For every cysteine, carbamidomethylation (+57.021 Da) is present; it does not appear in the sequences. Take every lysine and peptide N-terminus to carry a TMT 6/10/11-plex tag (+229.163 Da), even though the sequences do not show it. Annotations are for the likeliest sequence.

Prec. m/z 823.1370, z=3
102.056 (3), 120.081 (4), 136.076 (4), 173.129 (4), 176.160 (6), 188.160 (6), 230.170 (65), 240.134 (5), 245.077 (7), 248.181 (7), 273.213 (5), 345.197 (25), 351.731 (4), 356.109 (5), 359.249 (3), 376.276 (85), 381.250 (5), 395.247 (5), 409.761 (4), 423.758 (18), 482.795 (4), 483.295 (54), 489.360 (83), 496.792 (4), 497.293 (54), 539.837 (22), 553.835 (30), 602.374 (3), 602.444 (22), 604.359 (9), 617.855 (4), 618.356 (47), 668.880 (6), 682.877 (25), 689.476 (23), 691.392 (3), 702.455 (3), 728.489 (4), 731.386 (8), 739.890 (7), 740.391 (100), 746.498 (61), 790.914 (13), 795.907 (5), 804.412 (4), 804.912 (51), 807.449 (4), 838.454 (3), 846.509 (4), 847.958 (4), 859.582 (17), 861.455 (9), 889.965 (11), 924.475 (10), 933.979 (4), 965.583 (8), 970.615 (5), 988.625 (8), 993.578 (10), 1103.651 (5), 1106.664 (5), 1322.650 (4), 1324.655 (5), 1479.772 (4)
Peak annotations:
mz,ion
376.276,y1
489.360,y2
602.444,y3
689.476,y4
746.498,y5
859.582,y6
988.625,y7
1103.651,y8
345.197,b1
702.455,b2
351.731,b2(2+)
395.247,b3(2+)
846.509,b4
423.758,b4(2+)
993.578,b5
497.293,b5(2+)
1106.664,b6
553.835,b6(2+)
618.356,b7(2+)
682.877,b8(2+)
1479.772,b9
740.391,b9(2+)
804.912,b10(2+)
861.455,b11(2+)
889.965,b12(2+)
359.249,y1-NH3
728.489,y5-H2O
970.615,y7-H2O
731.386,b9-H2O(2+)
795.907,b10-H2O(2+)
924.475,b13-H2O(2+)
965.583,a5
245.077,internal ED
102.056,imm. E
120.081,imm. F
230.170,whole tag
Putative IDs:
#1 DKSGFIEEDELGSILK [confident, 99%]
Elemental formula: C102[13C]12H186N21[15N]3O35
Monoisotopic mass: 2466.3826 Da
Intensity explained: 80%
Backbone bonds with an ion: 15 of 15
Observed mass: 2466.389 Da
Residues whose order the peaks leave open: none

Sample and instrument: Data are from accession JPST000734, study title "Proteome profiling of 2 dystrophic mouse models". Sample: Mus musculus. Sample conditions: strain: C57BL/6 background; material: tibialis anterior muscle; health: mixed: healthy and Duchenne muscular dystrophy models; time: 16 weeks of age; multiplexed genotypes: wild type, mdx, mdx52 (3 mice each); fraction: IEF fraction 34. enzyme=trypsin. Run on Q Exactive, fragmented with HCD.